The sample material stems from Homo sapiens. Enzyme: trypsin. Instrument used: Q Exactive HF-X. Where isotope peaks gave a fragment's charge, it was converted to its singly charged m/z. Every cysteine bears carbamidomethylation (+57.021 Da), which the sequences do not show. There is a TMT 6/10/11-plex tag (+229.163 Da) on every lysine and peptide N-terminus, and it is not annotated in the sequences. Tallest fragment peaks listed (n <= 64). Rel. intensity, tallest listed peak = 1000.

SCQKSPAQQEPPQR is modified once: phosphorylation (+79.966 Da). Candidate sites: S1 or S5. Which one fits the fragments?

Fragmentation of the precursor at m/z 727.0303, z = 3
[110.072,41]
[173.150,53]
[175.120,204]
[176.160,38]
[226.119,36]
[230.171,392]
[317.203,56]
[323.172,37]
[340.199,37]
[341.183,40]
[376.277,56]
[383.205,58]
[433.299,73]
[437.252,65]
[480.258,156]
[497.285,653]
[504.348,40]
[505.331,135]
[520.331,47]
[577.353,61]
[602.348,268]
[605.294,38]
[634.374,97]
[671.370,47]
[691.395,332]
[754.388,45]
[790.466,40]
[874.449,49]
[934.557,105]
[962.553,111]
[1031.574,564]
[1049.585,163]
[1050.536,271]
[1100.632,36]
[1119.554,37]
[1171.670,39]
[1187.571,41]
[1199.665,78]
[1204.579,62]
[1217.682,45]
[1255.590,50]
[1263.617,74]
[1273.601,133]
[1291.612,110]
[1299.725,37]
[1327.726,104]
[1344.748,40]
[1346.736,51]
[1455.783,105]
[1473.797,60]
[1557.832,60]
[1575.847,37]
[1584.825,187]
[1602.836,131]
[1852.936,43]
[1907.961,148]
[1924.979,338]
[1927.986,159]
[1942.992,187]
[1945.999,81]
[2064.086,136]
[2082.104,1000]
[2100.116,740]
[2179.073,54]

Judged by b1+ at 317.203 and b4+ at 962.553, the fit is to S5 and not to S1. The modification sits at S5, so the peptide is SCQKS[Phospho]PAQQEPPQR.

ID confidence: 99%
Interpreted peaks: [(497.285, "y4+"), (1031.574, "b5-H3PO4+"), (230.171, "tag ion"), (1050.536, "y9+"), (175.120, "y1+"), (1584.825, "b10-H3PO4+"), (480.258, "y4-NH3+"), (962.553, "b4+"), (1455.783, "b9-H3PO4+"), (934.557, "a4+"), (1327.726, "b8-H3PO4+"), (1199.665, "b7-H3PO4+"), (383.205, "y3-NH3+"), (317.203, "b1+"), (2179.073, "prec+"), (754.388, "y6+"), (605.294, "b3+"), (1119.554, "y10-H3PO4+"), (323.172, "int(PPQ)")]